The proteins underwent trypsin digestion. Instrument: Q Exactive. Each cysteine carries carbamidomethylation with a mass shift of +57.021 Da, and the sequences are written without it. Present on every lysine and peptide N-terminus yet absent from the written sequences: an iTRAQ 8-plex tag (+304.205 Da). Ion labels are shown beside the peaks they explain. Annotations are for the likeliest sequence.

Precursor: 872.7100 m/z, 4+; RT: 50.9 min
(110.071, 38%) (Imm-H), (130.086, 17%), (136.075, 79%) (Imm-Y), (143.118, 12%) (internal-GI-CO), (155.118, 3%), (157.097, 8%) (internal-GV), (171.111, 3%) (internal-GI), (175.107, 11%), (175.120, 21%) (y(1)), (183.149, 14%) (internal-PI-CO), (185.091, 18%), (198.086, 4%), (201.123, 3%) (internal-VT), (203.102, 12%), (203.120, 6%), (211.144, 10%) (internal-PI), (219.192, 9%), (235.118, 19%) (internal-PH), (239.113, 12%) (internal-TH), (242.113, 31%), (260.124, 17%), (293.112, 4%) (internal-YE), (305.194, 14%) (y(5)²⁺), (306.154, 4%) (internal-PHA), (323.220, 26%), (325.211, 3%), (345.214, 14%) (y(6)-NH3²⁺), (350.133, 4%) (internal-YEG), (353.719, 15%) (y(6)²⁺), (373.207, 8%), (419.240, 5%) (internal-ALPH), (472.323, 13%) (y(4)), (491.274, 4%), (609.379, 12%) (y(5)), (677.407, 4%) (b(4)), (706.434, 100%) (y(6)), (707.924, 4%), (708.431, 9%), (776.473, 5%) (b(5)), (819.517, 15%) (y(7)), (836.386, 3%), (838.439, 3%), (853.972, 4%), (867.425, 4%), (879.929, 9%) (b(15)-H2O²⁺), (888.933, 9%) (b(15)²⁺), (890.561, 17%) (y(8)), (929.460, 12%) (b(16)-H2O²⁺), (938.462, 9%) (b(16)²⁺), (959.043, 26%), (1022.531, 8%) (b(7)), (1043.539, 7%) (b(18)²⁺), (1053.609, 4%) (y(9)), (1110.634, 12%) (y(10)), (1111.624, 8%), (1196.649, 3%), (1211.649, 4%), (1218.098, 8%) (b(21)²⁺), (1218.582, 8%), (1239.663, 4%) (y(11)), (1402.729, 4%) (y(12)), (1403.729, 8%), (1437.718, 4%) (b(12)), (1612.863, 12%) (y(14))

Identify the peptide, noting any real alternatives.
TTGIVMDSGDGVTHTVPIYEGYALPHAILR [0.99]

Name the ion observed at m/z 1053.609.
Ion: y(9). m/z: 1053.609. Corresponds to the last 9 residues (YALPHAILR), charge 1+.

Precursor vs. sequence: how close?
Using the theoretical m/z of 872.7104, one obtains an error of -0.4 ppm.